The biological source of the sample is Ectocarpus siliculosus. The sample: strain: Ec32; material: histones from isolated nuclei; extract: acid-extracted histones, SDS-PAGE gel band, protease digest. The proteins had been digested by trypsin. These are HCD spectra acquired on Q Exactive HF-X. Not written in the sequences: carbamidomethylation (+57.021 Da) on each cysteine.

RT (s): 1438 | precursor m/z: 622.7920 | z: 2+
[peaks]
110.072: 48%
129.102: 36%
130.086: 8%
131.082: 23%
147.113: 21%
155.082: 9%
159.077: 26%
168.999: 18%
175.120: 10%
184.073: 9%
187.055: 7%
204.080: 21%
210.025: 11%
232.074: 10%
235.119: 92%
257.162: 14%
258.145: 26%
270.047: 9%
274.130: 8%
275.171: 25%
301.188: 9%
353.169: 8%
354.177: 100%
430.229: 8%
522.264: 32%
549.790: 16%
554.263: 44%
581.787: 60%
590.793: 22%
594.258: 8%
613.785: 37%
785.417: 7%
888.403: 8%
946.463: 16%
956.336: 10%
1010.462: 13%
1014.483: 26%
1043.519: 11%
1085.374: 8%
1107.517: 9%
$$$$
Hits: {"HPGIM[+15.9949]VGM[+15.9949]DQK": "99%"}
Calculated monoisotopic mass: 1243.5689 Da | Matched intensity: 53% | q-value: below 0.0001 | From protein: Actin (ACT1, D7FQK6) | Position in protein: 41-51 | Species: Ectocarpus siliculosus | Order not shown by the fragments: G3-V6, G7-D9
Marked peaks: 110.072 is Imm-H; 129.102 is y1-H2O; 130.086 is y1-NH3; 147.113 is y1; 235.119 is b2; 257.162 is y2-H2O; 258.145 is y2-NH3; 274.130 is b3-H2O; 275.171 is y2; 522.264 is y10-CH4SO++; 554.263 is y10++; 590.793 is prec-CH4SO++; 594.258 is y5; 613.785 is prec-H2O++; 946.463 is y9-CH4SO; 1010.462 is y9; 1043.519 is y10-CH4SO; 1107.517 is y10